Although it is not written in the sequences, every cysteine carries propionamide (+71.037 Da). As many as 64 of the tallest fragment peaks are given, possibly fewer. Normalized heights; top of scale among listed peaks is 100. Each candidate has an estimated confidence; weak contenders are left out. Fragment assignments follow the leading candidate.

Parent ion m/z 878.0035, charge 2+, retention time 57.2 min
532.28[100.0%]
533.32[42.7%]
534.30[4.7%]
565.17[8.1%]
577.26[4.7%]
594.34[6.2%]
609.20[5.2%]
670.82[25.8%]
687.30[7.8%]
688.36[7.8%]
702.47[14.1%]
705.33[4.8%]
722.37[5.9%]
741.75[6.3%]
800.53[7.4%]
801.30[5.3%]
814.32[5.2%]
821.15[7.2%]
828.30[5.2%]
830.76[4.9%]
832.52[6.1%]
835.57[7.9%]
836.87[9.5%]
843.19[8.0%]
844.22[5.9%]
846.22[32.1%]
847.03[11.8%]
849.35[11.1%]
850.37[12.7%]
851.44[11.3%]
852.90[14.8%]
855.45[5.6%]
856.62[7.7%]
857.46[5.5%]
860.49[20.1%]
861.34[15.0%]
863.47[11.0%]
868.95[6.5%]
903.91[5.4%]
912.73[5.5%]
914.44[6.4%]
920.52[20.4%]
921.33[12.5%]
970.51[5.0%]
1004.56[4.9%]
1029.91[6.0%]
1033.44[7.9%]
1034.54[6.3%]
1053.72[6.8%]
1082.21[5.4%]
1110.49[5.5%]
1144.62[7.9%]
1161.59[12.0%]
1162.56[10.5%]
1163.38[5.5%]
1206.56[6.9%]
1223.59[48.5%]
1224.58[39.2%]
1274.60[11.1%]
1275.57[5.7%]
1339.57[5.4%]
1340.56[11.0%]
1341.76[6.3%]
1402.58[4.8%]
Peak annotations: 532.28 is y4+, 533.32 is y4+ iso1, 577.26 is b6-NH3+, 594.34 is b6+, 702.47 is y6+, 705.33 is b7-NH3+, 722.37 is b7+, 835.57 is b8+, 849.35 is y7+, 868.95 is parent-H2O++, 920.52 is y8+, 921.33 is y8+ iso1, 1033.44 is y9+, 1034.54 is y9+ iso1, 1110.49 is b11+, 1144.62 is y10-NH3+, 1161.59 is y10+, 1162.56 is y10+ iso1, 1206.56 is b12-NH3+, 1223.59 is b12+, 1224.58 is b12+ iso1, 1274.60 is y11+, 1275.57 is y11+ iso1, 1402.58 is y12+
Rank 1: LPAAQLQIAM[+15.9949]GIPLFR
Reliability: 99%
PTMs: oxidation on M10; Intensity explained: 53%; Backbone bonds with an ion: 9 of 15; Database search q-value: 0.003; Protein's organism: Mus musculus; Peptide ends: one end was not made by the enzyme

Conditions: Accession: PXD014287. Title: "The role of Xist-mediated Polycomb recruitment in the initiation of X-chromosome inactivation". The sample was prepared from Mus musculus. Conditions of this sample: strain: male embryonic stem cells, Xist-TetOP; material: differentiating embryonic stem cells; treatment: doxycycline (Xist induction); dose: 1.5 µg/ml; time: day 3 of differentiation; medium: LIF withdrawal differentiation medium (DMEM, 10% FBS); extract: Xist ChIRP pull-down, SDS-PAGE separated. Cleavage enzyme: trypsin. MS instrument: LTQ Orbitrap Velos. MS2 resolution: low (0.5 m/z tolerance).